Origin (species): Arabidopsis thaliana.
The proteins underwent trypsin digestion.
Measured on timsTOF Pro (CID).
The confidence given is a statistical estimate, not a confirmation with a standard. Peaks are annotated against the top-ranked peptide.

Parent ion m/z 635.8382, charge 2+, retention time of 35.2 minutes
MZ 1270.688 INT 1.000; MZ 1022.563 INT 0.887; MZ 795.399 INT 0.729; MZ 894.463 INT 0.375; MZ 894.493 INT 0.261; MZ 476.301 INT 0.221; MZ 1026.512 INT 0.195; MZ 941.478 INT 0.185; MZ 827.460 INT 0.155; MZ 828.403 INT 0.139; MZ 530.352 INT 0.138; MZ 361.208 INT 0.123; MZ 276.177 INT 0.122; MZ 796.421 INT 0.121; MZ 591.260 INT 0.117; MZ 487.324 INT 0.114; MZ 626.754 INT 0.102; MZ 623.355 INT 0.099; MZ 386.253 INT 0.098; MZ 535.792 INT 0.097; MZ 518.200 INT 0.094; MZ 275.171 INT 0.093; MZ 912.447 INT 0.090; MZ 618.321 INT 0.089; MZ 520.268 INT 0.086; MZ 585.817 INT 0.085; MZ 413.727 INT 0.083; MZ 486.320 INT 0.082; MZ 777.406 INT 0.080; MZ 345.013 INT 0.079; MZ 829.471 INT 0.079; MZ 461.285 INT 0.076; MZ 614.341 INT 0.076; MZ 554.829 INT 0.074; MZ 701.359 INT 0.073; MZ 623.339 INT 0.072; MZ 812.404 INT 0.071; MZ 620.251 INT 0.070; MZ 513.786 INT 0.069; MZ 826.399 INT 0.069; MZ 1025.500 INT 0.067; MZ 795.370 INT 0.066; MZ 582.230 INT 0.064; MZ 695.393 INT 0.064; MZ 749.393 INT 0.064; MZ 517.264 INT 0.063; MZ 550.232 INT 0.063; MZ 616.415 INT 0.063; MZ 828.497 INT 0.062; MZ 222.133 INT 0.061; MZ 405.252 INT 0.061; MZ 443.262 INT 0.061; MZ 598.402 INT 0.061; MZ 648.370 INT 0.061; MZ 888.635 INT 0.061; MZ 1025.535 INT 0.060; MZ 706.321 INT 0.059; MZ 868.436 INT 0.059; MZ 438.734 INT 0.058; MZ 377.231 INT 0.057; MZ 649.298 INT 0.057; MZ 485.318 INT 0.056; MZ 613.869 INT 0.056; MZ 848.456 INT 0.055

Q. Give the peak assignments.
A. y(3) at 361.21, y(5) at 623.34, y(7) at 795.40, y(8) at 894.46, y(9) at 1022.56, b(9) at 1025.50, y(8)-H2O++ at 438.73

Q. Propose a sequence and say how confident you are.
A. TFKVGDYVDVK [0.99]

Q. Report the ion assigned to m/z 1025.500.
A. The ion b(9) gives the peak at m/z 1025.500; it corresponds to the first 9 residues (TFKVGDYVD), charge 1+.

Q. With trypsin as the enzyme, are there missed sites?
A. 1, on the C-terminal side of K3.